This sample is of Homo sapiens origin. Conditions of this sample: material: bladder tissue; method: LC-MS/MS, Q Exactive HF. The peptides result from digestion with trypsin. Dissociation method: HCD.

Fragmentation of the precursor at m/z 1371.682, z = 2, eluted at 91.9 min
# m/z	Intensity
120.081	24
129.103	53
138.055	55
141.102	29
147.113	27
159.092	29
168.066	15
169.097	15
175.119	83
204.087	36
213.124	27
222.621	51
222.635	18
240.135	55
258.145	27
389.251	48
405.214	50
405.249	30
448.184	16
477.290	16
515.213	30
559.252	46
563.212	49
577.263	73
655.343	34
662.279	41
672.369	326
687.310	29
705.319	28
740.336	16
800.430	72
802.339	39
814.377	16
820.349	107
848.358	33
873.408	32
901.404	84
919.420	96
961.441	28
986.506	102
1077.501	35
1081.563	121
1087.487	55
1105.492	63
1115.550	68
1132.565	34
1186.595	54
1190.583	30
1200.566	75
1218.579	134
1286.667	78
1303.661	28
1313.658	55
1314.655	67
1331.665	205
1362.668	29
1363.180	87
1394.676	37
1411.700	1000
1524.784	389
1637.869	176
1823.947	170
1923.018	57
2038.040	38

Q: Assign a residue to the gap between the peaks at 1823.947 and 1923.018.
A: The step is 99.071; valine (V) has residue mass 99.068 and matches it.

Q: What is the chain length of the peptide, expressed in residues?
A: 23 residues in total.

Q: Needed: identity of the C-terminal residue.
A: Arginine, written R.

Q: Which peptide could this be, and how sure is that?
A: EKFGDQDVWILPQAEWQPGETLR
Confidence: firm, 99%

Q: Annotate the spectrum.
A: 175.119 y(1); 389.251 y(3); 672.369 y(6); 800.430 y(7); 986.506 y(8); 1115.550 y(9); 1186.595 y(10); 1314.655 y(11); 1411.700 y(12); 1524.784 y(13); 1637.869 y(14); 1823.947 y(15); 1923.018 y(16); 2038.040 y(17); 258.145 b(2); 405.214 b(3); 577.263 b(5); 705.319 b(6); 820.349 b(7); 919.420 b(8); 1105.492 b(9); 1218.579 b(10); 1331.665 b(11); 655.343 y(6)-NH3; 1394.676 y(12)-NH3; 1132.565 y(19)-NH3++; 240.135 b(2)-H2O; 559.252 b(5)-H2O; 687.310 b(6)-H2O; 802.339 b(7)-H2O; 901.404 b(8)-H2O; 1087.487 b(9)-H2O; 1200.566 b(10)-H2O; 1313.658 b(11)-H2O; 1077.501 a(9); 1190.583 a(10); 1362.668 precursor-H2O++; 1363.180 precursor-NH3++; 448.184 internal-FGDQ; 740.336 internal-PQAEWQ; 120.081 Imm-F; 159.092 Imm-W

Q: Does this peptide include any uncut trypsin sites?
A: n = 1; after K2.